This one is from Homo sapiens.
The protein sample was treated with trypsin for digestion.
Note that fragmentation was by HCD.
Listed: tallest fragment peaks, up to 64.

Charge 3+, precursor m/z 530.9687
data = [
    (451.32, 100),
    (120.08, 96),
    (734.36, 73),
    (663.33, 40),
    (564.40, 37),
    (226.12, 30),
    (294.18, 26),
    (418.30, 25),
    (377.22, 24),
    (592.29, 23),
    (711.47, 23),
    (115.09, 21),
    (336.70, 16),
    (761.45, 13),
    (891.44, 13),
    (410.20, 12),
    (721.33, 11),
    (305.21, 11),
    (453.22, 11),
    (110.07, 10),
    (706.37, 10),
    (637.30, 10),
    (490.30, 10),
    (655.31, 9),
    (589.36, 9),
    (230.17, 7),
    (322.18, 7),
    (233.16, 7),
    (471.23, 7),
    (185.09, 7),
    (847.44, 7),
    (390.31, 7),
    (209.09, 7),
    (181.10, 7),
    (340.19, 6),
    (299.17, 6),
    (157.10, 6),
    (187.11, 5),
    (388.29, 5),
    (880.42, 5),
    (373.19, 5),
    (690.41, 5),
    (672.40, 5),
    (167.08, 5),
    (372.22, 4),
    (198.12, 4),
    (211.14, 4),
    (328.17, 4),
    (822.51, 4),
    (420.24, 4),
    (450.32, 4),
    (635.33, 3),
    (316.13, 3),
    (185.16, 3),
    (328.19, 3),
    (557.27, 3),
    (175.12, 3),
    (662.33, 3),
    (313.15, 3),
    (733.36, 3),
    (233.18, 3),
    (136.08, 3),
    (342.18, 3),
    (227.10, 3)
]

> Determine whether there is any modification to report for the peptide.
Yes, this peptide has a TMTpro tag on K11.

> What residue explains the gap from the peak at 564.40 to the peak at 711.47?
The residue matching the gap of 147.07 is phenylalanine (F), residue mass 147.07.

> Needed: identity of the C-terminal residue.
Residue: lysine (K).

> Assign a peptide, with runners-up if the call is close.
EPLMPSPQFIK[TMTpro]
Est. probability: 0.99

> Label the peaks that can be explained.
immonium F 120.08
PS-CO internal 157.10
PS-H2O internal 167.08
PS internal 185.09
PQ-CO internal 198.12
b2-H2O 209.09
PL internal 211.14
PQ internal 226.12
b2 227.10
tag ion 305.21
SPQ internal 313.15
MPS internal 316.13
b3-H2O 322.18
b3 340.19
PLM internal 342.18
PQF internal 373.19
PSPQ internal 410.20
y1 451.32
b4-H2O 453.22
b4 471.23
PSPQF internal 557.27
y2 564.40
b6-H2O 637.30
b6 655.31
y3 711.47
y4-NH3 822.51
b8 880.42